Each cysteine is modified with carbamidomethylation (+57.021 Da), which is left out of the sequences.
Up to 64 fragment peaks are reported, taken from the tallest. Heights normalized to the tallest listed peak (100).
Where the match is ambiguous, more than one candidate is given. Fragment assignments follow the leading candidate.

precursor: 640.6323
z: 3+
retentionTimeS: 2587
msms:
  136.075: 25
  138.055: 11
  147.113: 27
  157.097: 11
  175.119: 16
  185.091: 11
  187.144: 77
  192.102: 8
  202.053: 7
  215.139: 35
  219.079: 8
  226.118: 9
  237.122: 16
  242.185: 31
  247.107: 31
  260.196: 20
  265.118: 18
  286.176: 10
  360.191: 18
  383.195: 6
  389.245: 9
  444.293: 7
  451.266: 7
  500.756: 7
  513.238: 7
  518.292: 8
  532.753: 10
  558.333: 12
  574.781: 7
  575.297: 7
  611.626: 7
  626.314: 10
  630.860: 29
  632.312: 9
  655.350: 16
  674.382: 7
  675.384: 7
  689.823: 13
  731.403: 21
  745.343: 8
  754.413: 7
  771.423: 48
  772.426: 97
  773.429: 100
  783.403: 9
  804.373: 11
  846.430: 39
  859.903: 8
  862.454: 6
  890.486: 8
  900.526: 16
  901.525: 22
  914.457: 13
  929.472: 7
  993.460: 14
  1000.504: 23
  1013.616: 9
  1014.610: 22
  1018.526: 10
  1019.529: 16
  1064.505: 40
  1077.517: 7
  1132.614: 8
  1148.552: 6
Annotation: y1 +R at 175.119, y3 +IT at 389.245, y4 +E at 518.292, y5 +H at 655.350, y6 +Q at 783.403, y7 +M at 914.457, y8 +Y at 1077.517, y9 +A at 1148.552, y9^2 at 574.781, y11^2 +TE at 689.823, y13^2 +TQ at 804.373, y15^3 +PQ at 611.626, b2 +SP at 185.091, y12-NH3^2 at 745.343, y14-NH3^2 at 859.903, a2 at 157.097, imm Y at 136.075
Candidate sequences:
#1 SPQTQTEAYMQHEITR | 90%
PTMs: none | Formula: C80H126N24O29S | Theoretical neutral mass: 1918.8843 Da | Intensity explained: 16% | Bonds covered: 12 of 15 | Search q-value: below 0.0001

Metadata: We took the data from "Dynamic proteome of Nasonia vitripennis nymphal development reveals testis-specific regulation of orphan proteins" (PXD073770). The sample was sourced from Nasonia vitripennis. enzyme=trypsin. Mass spectrometer: Q Exactive HF.